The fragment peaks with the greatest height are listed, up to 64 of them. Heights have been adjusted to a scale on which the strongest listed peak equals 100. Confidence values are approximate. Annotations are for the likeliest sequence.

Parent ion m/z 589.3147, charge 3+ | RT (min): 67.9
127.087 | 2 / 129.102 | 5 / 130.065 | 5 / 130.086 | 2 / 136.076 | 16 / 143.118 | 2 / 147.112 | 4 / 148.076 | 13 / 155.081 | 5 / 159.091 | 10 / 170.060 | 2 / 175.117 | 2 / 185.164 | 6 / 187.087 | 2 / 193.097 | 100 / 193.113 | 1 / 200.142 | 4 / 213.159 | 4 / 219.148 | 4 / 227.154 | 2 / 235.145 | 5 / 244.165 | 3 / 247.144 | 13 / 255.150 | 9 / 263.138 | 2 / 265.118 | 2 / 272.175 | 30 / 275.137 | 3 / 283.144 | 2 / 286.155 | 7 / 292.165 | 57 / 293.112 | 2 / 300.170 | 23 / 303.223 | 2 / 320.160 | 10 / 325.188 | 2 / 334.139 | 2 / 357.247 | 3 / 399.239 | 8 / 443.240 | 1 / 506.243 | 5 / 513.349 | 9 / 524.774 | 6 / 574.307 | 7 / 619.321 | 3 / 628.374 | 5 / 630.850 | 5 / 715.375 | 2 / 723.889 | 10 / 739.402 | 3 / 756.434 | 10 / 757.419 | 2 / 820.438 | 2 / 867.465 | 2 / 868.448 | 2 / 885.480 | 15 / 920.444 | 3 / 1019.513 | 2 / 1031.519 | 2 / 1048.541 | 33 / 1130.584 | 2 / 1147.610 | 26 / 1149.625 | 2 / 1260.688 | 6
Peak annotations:
- y1+, 147.112
- y3+, 357.247
- y4+, 513.349
- y5+, 628.374
- y6+, 756.434
- y7+, 885.480
- y7++, 443.240
- y8+, 1048.541
- y8++, 524.774
- y9+, 1147.610
- y9++, 574.307
- y10+, 1260.688
- y10++, 630.850
- y11++, 723.889
- b2+, 320.160
- b3+, 506.243
- b4+, 619.321
- y1-H2O+, 129.102
- y1-NH3+, 130.086
- y6-NH3+, 739.402
- y7-H2O+, 867.465
- y7-NH3+, 868.448
- y8-NH3+, 1031.519
- y9-NH3+, 1130.584
- y11-NH3++, 715.375
- a1+, 193.097
- a2+, 292.165
- internal LV-CO, 185.164
- internal LV, 213.159
- internal VY-CO, 235.145
- internal VY, 263.138
- internal YE-CO, 265.118
- internal WL-CO, 272.175
- internal VW, 286.155
- internal YE, 293.112
- internal WL, 300.170
- internal VWL, 399.239
- imm. Y, 136.076
- imm. W, 159.091
First choice: [Carbamidomethyl]-YVWLVYEQDRPLK
Estimated confidence: medium, 70%

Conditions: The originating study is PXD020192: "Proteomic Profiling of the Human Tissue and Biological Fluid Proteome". The sample was prepared from Homo sapiens. Conditions of this sample: material: medulla oblongata; clinical group: normal. Digestion enzyme: trypsin. Acquisition details: instrument Q Exactive HF, fragmentation HCD.